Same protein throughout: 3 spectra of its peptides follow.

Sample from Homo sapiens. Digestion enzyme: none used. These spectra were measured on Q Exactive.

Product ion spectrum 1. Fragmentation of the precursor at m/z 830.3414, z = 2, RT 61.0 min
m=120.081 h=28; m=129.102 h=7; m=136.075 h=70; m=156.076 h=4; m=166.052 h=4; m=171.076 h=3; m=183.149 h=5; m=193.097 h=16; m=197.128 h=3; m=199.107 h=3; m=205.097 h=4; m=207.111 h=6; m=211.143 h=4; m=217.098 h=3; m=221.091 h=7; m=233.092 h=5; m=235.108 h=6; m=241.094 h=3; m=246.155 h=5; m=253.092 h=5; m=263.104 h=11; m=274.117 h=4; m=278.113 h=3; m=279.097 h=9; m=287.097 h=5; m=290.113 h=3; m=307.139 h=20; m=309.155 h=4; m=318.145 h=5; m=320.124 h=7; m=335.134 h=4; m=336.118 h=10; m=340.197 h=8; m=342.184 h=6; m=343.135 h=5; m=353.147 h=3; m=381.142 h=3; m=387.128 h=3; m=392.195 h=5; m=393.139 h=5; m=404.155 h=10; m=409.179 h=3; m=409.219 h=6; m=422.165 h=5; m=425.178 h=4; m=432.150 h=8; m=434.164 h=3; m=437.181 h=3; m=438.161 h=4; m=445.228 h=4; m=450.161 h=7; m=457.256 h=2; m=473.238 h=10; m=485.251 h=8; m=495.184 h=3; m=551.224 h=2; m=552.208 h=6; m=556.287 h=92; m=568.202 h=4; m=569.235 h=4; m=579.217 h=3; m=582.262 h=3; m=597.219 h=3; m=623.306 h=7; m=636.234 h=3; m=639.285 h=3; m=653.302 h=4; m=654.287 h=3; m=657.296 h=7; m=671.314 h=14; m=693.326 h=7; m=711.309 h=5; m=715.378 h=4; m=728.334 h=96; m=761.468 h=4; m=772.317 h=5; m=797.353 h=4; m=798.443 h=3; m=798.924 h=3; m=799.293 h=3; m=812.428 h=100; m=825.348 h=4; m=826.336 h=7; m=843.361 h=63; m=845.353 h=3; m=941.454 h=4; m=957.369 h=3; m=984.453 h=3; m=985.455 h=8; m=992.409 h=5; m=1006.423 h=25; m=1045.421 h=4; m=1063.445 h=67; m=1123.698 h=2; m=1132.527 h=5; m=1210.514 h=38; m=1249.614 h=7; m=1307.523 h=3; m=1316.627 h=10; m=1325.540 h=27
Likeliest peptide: GGGYDFGYDGDFYRA (99%)
Fragment ions:
y2: 246.16
y3: 409.22
y4: 556.29
y5: 671.31
y6: 728.33
y7: 843.36
y8: 1006.42
y9: 1063.45
y10: 1210.51
y11: 1325.54
b4: 335.13
b5: 450.16
y3-NH3: 392.20
y5-H2O: 653.30
y5-NH3: 654.29
y6-NH3: 711.31
y7-H2O: 825.35
y7-NH3: 826.34
y11-H2O: 1307.52
b5-H2O: 432.15
b6-H2O: 579.22
b7-H2O: 636.23
a4: 307.14
a5: 422.17
int GY-CO: 193.10
int FG: 205.10
int GY: 221.09
int DF-CO: 235.11
int DF: 263.10
int GGY: 278.11
int YD: 279.10
int DFG: 320.12
int GYD: 336.12
int GGYD: 393.14
int DFYR: 582.26
F immonium: 120.08
Y immonium: 136.08

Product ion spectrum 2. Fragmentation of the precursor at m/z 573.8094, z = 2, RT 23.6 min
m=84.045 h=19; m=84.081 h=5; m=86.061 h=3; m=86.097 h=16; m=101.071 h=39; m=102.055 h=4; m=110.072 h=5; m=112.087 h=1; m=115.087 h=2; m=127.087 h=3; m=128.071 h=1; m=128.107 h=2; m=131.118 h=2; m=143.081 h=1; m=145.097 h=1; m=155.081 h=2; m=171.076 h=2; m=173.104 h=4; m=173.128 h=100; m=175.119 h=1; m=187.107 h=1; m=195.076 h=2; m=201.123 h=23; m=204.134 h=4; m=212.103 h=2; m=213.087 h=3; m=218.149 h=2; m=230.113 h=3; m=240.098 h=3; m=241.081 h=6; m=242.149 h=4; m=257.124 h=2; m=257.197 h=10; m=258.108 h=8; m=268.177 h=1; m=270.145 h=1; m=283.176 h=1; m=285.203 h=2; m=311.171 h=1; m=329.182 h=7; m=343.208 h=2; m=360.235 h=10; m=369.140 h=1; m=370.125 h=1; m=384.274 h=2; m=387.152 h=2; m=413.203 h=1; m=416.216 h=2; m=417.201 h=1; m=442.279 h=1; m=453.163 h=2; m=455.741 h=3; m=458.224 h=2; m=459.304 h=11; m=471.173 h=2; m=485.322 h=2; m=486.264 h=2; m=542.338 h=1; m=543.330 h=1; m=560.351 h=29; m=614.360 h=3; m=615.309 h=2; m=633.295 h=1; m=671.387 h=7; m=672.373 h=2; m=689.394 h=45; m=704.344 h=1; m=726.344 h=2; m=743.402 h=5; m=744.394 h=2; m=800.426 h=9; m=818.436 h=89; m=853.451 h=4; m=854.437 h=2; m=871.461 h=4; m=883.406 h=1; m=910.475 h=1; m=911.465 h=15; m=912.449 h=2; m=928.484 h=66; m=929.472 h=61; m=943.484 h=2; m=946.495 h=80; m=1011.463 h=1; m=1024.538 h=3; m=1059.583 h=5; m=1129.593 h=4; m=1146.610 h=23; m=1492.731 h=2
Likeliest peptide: SLQEETVRKG (99%)
Fragment ions:
y2: 204.13
y3: 360.24
y4: 459.30
y5: 560.35
y6: 689.39
y7: 818.44
y8: 946.50
y9: 1059.58
b2: 201.12
b3: 329.18
b4: 458.22
b8: 943.48
y2-NH3: 187.11
y3-NH3: 343.21
y4-NH3: 442.28
y5-H2O: 542.34
y5-NH3: 543.33
y6-H2O: 671.39
y6-NH3: 672.37
y7-H2O: 800.43
y8-H2O: 928.48
y8-NH3: 929.47
b3-H2O: 311.17
a2: 173.13
precursor: 1146.61
int QE-CO: 230.11
int QE-H2O: 240.10
int LQ: 242.15
int QE: 258.11
int RK: 285.20
int QEE-H2O: 369.14
int VRK: 384.27
int QEE: 387.15
int TVRK: 485.32
int ETVR: 486.26
E-H2O immonium: 84.05
K-NH3 immonium: 84.08
L/I immonium: 86.10
Q immonium: 101.07
E immonium: 102.06
R-NH3 immonium: 112.09

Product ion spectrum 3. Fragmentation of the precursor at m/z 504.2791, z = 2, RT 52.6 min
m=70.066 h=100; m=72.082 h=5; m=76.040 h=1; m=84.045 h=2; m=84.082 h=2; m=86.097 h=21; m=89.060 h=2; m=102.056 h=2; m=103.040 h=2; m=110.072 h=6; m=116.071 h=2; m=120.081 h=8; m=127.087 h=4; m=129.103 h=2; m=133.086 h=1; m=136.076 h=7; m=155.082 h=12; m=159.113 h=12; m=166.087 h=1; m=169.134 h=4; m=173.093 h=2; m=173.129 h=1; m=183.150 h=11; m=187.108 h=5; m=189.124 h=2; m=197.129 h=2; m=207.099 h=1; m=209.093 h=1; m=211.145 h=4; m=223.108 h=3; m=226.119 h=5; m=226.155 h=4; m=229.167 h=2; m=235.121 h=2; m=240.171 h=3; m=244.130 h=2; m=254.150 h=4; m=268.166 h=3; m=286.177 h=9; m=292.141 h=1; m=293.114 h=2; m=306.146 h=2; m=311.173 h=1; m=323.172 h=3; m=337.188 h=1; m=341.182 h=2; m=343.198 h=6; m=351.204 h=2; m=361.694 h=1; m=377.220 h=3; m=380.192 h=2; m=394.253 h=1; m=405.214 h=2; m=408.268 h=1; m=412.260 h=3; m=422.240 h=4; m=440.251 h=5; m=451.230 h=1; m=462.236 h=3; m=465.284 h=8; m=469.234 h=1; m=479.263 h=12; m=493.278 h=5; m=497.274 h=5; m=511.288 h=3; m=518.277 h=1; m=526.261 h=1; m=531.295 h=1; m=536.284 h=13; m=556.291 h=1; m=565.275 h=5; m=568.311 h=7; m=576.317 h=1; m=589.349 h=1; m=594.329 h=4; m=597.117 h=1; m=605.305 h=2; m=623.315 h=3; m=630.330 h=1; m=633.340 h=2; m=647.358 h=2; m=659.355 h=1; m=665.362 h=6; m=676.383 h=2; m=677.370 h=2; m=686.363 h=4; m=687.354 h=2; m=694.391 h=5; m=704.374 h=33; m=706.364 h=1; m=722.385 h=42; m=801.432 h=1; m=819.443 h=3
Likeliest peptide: SVGPVGPAGPIG (99%)
Fragment ions:
y1: 76.04
y2: 189.12
y3: 286.18
y4: 343.20
y6: 511.29
y7: 568.31
b2: 187.11
b3: 244.13
b4: 341.18
b5: 440.25
b6: 497.27
b7: 594.33
b8: 665.36
b9: 722.39
b10: 819.44
y3-H2O: 268.17
b3-H2O: 226.12
b4-H2O: 323.17
b5-H2O: 422.24
b6-H2O: 479.26
b7-H2O: 576.32
b8-H2O: 647.36
b9-H2O: 704.37
b10-H2O: 801.43
a2: 159.11
a9: 694.39
int GP-CO: 127.09
int GP: 155.08
int PV-CO: 169.13
int PI-CO: 183.15
int PV: 197.13
int PI: 211.15
int VGP: 254.15
int GPVG: 311.17
int PVGP: 351.20
P immonium: 70.07
V immonium: 72.08
L/I immonium: 86.10

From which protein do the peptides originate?
Collagen alpha-2(I) chain (COL1A2, P08123).

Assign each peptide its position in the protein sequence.
SLQEETVRKG (24-33), SVGPVGPAGPIG (239-250), GGGYDFGYDGDFYRA (1105-1119).

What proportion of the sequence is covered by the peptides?
3% (37 of 1366 residues).